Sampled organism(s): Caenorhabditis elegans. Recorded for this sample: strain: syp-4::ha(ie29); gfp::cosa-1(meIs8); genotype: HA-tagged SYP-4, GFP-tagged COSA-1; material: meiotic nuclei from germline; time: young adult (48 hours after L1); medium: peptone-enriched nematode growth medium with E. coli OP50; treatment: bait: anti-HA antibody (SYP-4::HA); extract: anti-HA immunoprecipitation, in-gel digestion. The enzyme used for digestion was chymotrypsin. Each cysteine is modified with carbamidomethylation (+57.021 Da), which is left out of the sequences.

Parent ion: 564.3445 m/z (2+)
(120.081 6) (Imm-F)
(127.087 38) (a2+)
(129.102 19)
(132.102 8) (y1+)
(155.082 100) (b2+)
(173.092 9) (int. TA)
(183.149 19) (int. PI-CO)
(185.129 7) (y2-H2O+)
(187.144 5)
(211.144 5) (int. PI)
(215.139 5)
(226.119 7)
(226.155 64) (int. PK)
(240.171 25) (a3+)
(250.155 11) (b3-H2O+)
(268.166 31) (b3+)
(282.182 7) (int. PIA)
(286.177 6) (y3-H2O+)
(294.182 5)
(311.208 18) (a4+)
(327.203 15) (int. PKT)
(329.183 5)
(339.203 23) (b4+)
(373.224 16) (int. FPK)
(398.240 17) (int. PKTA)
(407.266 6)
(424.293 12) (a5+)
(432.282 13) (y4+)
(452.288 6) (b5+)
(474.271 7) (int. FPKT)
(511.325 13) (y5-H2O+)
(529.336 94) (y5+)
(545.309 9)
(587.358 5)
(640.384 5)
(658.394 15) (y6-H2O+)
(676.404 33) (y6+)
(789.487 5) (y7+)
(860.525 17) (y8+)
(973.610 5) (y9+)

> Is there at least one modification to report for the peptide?
Negative.

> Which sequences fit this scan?
GPIALFPKTAL
Reliability: 99%
Could also be: none

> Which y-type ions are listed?
y1, y4, y5, y6, y7, y8 and y9.

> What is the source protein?
NADH dehydrogenase [ubiquinone] 1 alpha subcomplex assembly factor 3 (nuaf-3, Q93931), residues 90 to 100.

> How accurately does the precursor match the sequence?
-0.5 ppm, based on a calculated m/z of 564.3448.